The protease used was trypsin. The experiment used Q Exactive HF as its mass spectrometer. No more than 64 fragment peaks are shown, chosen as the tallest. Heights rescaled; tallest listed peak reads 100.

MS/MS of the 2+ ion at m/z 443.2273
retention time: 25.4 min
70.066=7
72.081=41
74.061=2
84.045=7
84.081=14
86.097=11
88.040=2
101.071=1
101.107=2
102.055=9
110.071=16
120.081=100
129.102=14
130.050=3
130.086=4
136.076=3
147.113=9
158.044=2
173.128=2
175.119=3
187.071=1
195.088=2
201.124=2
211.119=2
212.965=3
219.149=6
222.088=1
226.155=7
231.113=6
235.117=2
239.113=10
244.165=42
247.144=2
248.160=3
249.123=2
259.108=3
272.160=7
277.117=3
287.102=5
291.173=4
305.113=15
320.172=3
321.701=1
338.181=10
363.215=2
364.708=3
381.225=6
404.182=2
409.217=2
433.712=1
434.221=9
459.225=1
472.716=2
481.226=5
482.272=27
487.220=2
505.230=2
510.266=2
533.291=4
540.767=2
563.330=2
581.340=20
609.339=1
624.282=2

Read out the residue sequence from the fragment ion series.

For precursor m/z 443.2273 and charge 2+: neutral mass 884.440 Da.

y ions read from the C-terminal end; the starting point is water plus a proton (19.018):
y1 147.113: +128.095 = K
y2 244.165: +97.052 = P
y3 381.225: +137.060 = H
y4 482.272: +101.047 = T
y5 581.340: +99.068 = V
Delta (MH+ - last y): 304.11 = residues not identified by this step

We read the b series from the N-terminus, starting from a proton (1.007):
b1 158.044: +157.037 = E with the terminal +27.99
b2 305.113: +147.069 = F
b3 404.182: +99.069 = V
b4 505.230: +101.048 = T
From the last b ion to the whole peptide (MH+ - H2O): 362.21 = residues not identified by this step

The peptide in the match is [+27.9949]-EFVTHPK, at 884.439 Da by calculation.

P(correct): 0.85
Labelled peaks: 70.07 [Imm-P], 72.08 [Imm-V], 74.06 [Imm-T], 84.05 [Imm-E-H2O], 84.08 [Imm-K-NH3], 101.11 [Imm-K], 102.06 [Imm-E], 110.07 [Imm-H], 120.08 [Imm-F], 129.10 [y_1-H2O], 130.05 [a_1], 130.09 [y_1-NH3], 147.11 [y_1], 158.04 [b_1], 173.13 [internal VT-CO], 201.12 [internal VT], 211.12 [internal TH-CO], 219.15 [internal FV-CO], 226.16 [y_2-H2O], 235.12 [internal HP], 239.11 [internal TH], 244.17 [y_2], 247.14 [internal FV], 277.12 [a_2], 287.10 [b_2-H2O], 291.17 [y_5 2+], 305.11 [b_2], 320.17 [internal VTH-H2O], 338.18 [internal VTH], 363.22 [y_3-H2O], 364.71 [y_6 2+], 381.23 [y_3], 404.18 [b_3], 434.22 [parent-H2O 2+], 482.27 [y_4], 487.22 [b_4-H2O], 505.23 [b_4], 563.33 [y_5-H2O], 581.34 [y_5], 624.28 [b_5-H2O]